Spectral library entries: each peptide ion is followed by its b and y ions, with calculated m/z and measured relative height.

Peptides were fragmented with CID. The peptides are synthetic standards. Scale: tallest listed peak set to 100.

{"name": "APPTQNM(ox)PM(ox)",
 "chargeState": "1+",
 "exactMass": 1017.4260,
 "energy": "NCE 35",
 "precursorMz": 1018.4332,
 "masses": [947.3961, 853.3873, 850.3433, 756.3345, 753.2906, 652.2429, 609.2991, 524.1843, 495.2562, 410.1414],
 "heights": [12, 7, 32, 100, 2, 3, 14, 9, 10, 2],
 "label": ["y8", "b8", "y7", "b7", "y6", "y5", "b6", "y4", "b5", "y3"]}

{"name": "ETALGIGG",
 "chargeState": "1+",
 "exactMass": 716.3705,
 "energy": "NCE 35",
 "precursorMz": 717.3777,
 "masses": [642.3457, 585.3243, 487.2875, 472.2402, 416.2504, 415.2187, 303.1663, 302.1347],
 "heights": [24, 100, 6, 15, 9, 6, 2, 2],
 "label": ["b7", "b6", "y6", "b5", "y5", "b4", "y4", "b3"]}

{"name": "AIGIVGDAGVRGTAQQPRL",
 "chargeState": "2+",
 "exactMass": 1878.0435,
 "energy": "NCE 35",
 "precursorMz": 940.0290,
 "masses": [1494.8024, 1366.7438, 1253.7073, 1238.6852, 1167.6481, 1009.5789, 904.5105, 874.4818, 870.4792, 853.4778, 847.9684, 819.4577, 813.4577, 796.4312, 762.9157, 754.4094, 713.3815, 712.4100, 684.8707, 641.3729, 627.3573, 626.3508, 513.7938, 513.3143, 385.2558],
 "heights": [7, 3, 3, 3, 1, 12, 6, 15, 16, 2, 3, 2, 3, 1, 3, 2, 3, 4, 2, 3, 100, 1, 1, 2, 3],
 "label": ["b16", "b15", "y12", "b14", "b13", "b11", "y18^2", "b18^2", "y8", "b10", "y17^2", "y16^2", "y7", "b17^2", "y15^2", "b9", "y14^2", "y6", "y13^2", "y5", "y12^2", "b7", "y9^2", "y4", "y3"]}

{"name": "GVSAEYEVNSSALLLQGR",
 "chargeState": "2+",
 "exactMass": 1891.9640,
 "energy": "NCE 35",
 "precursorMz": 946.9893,
 "masses": [1736.8813, 1718.8595, 1661.8381, 1649.8494, 1578.8123, 1533.7795, 1449.7697, 1420.6954, 1307.6113, 1286.7063, 1194.5273, 1157.6637, 1123.4902, 1058.5953, 1036.4581, 918.4785, 868.9443, 857.5203, 835.3832, 825.4283, 789.9097, 770.4883, 736.3148, 725.3884, 699.4512, 607.2722, 586.3671, 579.3355, 529.8013, 473.2831, 472.7798, 444.2089, 360.1990],
 "heights": [1, 5, 25, 3, 6, 57, 33, 57, 47, 44, 21, 48, 16, 94, 23, 5, 11, 65, 47, 3, 6, 52, 19, 2, 64, 12, 100, 3, 1, 99, 3, 6, 58],
 "label": ["y16", "b17", "b16", "y15", "y14", "b15", "y13", "b14", "b13", "y12", "b12", "y11", "b11", "y10", "b10", "y17^2", "y16^2", "y8", "b8", "y15^2", "y14^2", "y7", "b7", "y13^2", "y6", "b6", "y5", "y11^2", "y10^2", "y4", "y9^2", "b5", "y3"]}

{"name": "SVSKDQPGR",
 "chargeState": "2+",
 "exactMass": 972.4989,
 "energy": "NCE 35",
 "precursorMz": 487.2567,
 "masses": [799.3945, 787.4057, 700.3737, 645.3203, 572.2787, 517.2617, 457.2518, 443.7407, 402.2347, 394.2065, 350.6905, 329.1932, 274.1397, 232.1404, 187.1077, 175.1190],
 "heights": [1, 33, 10, 6, 47, 25, 37, 8, 4, 100, 11, 22, 3, 1, 8, 3],
 "label": ["b8", "y7", "y6", "b6", "y5", "b5", "y4", "y8^2", "b4", "y7^2", "y6^2", "y3", "b3", "y2", "b2", "y1"]}

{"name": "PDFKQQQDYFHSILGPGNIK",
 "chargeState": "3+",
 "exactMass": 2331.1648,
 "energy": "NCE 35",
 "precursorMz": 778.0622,
 "masses": [1747.8439, 1345.7263, 1297.5848, 1182.6630, 1150.5164, 1118.0632, 1093.5369, 1060.5498, 1036.9949, 1035.5946, 987.4531, 979.9734, 951.4626, 922.9681, 902.9363, 898.5356, 874.4255, 872.4261, 858.9388, 817.8835, 811.5036, 794.9095, 761.3415, 744.3675, 730.8802, 717.8255, 698.4196, 673.3668, 649.2960, 616.3090, 591.8351, 585.3355, 575.7618, 528.3140, 518.3009, 494.2302, 488.2504, 431.2613, 374.2398, 372.6874, 360.1554, 308.6581, 293.1714, 260.1969, 244.6288],
 "heights": [3, 6, 14, 10, 6, 13, 20, 23, 38, 20, 38, 13, 3, 30, 15, 58, 69, 7, 20, 15, 32, 8, 59, 11, 3, 44, 80, 44, 3, 10, 3, 100, 15, 23, 24, 8, 13, 4, 6, 3, 8, 3, 4, 3, 1],
 "label": ["b14", "y12", "b10", "y11", "b9", "y19^2", "b19^2", "y18^2", "b18^2", "y10", "b8", "b17^2", "b16^2", "y16^2", "b15^2", "y9", "b14^2", "b7", "y15^2", "b13^2", "y8", "y14^2", "b12^2", "b6", "y13^2", "b11^2", "y7", "y12^2", "b10^2", "b5", "y11^2", "y6", "b9^2", "y5", "y10^2", "b8^2", "b4", "y4", "y3", "b6^2", "b3", "b5^2", "y6^2", "y2", "b4^2"]}

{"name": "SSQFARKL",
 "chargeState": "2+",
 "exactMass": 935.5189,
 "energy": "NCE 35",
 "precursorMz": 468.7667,
 "masses": [805.4315, 762.4621, 677.3365, 634.4035, 521.2354, 487.3351, 450.1983, 425.2507, 416.2980, 403.2194, 381.7347, 339.1719, 317.7054, 303.1299, 260.1969, 244.1712, 175.0713],
 "heights": [9, 21, 22, 100, 4, 54, 64, 52, 26, 17, 53, 2, 3, 12, 9, 2, 11],
 "label": ["b7", "y6", "b6", "y5", "b5", "y4", "b4", "y7^2", "y3", "b7^2", "y6^2", "b6^2", "y5^2", "b3", "y2", "y4^2", "b2"]}